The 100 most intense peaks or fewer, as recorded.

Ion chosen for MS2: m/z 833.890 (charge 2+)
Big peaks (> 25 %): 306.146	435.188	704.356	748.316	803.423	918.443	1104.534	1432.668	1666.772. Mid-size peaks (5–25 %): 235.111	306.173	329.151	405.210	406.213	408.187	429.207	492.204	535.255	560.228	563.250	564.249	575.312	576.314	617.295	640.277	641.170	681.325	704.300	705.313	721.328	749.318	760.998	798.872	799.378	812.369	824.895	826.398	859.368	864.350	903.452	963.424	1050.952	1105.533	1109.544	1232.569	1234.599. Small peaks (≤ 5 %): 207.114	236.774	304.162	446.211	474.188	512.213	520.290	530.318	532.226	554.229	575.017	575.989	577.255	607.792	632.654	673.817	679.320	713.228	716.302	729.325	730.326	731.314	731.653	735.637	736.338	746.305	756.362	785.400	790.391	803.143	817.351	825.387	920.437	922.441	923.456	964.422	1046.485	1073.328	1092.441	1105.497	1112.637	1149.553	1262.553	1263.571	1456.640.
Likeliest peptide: AYAEQWDVEGLTER
Match probability: 0.99
Other possibilities: -
PTMs: none
Theoretical neutral mass: 1665.7635 Da
Matched intensity: 58%
Bond coverage: 10 of 13
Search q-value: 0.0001
Protein: Protein translocase subunit SecA (secA, B8H392)
Position in protein: 708-721
Species: Caulobacter vibrioides
Order taken from the database: A1-Y2, G10-L11, E13-R14
Fragment annotation: precursor = 1666.772; y6 = 704.356; b3 = 306.146; y8 = 918.443; y9 = 1104.534; y7 = 803.423; y12 = 1432.668; b4 = 435.188; y5 = 575.312; y11++ = 681.325; y9 isotope = 1105.533; b2 = 235.111; b5 = 563.250; b7 = 864.350; precursor-H2O++ = 824.895; y10 = 1232.569; a5 = 535.255; b8 = 963.424; y3 = 405.210; b8 isotope = 964.422; y10-H2O++ = 607.792; y2 = 304.162; a2 = 207.114; b6-H2O = 731.314; y7-H2O = 785.400; b11 = 1262.553

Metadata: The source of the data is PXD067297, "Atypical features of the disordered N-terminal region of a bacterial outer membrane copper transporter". Sample: Caulobacter vibrioides NA1000. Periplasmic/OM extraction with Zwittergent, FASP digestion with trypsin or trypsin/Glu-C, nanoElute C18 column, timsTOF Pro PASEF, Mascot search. The sample: strain: NA1000; medium: PYE. The peptides result from digestion with trypsin. Run on timsTOF Pro.